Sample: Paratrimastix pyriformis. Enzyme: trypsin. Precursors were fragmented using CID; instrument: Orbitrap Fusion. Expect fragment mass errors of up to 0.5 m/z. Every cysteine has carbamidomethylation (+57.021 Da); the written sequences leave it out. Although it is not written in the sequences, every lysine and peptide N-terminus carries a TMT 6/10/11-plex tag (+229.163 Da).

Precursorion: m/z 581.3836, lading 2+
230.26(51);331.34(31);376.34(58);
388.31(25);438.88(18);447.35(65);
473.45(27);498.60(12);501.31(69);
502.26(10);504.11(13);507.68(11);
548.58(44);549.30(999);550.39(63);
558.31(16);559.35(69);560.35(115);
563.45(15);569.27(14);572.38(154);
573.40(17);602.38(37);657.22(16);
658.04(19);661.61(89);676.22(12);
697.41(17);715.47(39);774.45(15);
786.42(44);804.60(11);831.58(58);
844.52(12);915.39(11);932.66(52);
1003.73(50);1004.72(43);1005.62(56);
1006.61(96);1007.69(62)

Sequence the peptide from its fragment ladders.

Precursor m/z 581.3836, charge 2+, neutral mass 1160.753 Da.

The y ions, taken from the C-terminus, build up from water plus a proton (19.018):
y1 376.34: +357.32 = K(+229.16)
y2 447.35: +71.01 = A
y3 560.35: +113.00 = L/I
y4 661.61: +101.26 = T
y6 831.58: +169.97 = a gap that fits A + V, or G + L/I (order open)
Whole peptide (MH+) minus the last y ion: 330.18 = T with the terminal +229.16

Series: b; read from: N-terminus; start: a proton (1.007):
b2 388.31: +387.30 = a gap that fits A + S, or G + T, after taking off the terminal +229.16 (order open)
b3 501.31: +113.00 = L/I
b4 602.38: +101.07 = T
b5 715.47: +113.09 = L/I
b6 786.42: +70.95 = A
From the final b ion to the whole peptide (MH+ minus water): 357.33 = K(+229.16)

Across the two ladders, b 388.31 to the complement of y 831.58: 57.12 = G

Answer: the peptide is TGLTLAK, with calculated mass 1160.753 Da. The ladders do not distinguish L from I.

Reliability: almost certain
Labelled peaks: y1 376.34, b2 388.31, y2 447.35, a3 473.45, b3 501.31, b3+i 502.26, y3 560.35, precursor-H2O^2 572.38, b4 602.38, y4 661.61, b5 715.47, b6 786.42, y6 831.58